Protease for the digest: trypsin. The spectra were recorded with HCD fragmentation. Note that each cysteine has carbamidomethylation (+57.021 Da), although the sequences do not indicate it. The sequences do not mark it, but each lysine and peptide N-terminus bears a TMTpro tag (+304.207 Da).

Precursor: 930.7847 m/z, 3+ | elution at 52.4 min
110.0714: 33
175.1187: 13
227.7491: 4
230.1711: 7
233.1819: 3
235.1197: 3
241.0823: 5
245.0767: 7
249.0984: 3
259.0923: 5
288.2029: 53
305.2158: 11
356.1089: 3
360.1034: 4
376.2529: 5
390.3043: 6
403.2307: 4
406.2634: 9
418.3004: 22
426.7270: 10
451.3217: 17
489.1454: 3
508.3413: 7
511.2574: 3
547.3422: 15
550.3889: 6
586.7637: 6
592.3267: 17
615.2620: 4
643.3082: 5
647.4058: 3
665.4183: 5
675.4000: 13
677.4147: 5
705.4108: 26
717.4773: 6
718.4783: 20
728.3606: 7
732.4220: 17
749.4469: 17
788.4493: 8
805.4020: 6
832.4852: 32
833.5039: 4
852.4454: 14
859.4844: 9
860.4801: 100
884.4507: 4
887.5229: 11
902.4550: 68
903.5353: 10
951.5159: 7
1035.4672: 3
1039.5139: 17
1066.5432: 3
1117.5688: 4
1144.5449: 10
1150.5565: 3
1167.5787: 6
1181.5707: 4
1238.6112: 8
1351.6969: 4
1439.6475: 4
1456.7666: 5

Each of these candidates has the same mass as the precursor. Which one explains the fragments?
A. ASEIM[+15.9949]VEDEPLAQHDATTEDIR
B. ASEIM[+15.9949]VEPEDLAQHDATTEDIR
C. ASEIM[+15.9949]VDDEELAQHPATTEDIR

C, that is, ASEIM[+15.9949]VDDEELAQHPATTEDIR.

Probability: 99%
Peak identities:
175.12 → y1+
288.20 → y2+
403.23 → y3+
805.40 → y7+
902.46 → y8+
1039.51 → y9+
1167.58 → y10+
1238.61 → y11+
1351.70 → y12+
376.25 → b1+
592.33 → b3+
705.41 → b4+
852.45 → b5+
951.52 → b6+
1066.54 → b7+
1181.57 → b8+
1439.65 → b10+
884.45 → y8-H2O+
511.26 → y9-H2O++
1150.56 → y10-NH3+
788.45 → b5-CH4SO+
1117.57 → b8-CH4SO+
677.41 → a4+
360.10 → int(DDE)
489.15 → int(DDEE)
615.26 → int(PATTED)
110.07 → imm. H
305.22 → intact tag
Another precursor seems to contribute: TPYEAYDPIGK, 2+, precursor 931.51. Ions: y1+ 451.32, y2+ 508.34, y4+ 718.48, y5+ 833.50, b7+ 1144.54, y10+ 1456.77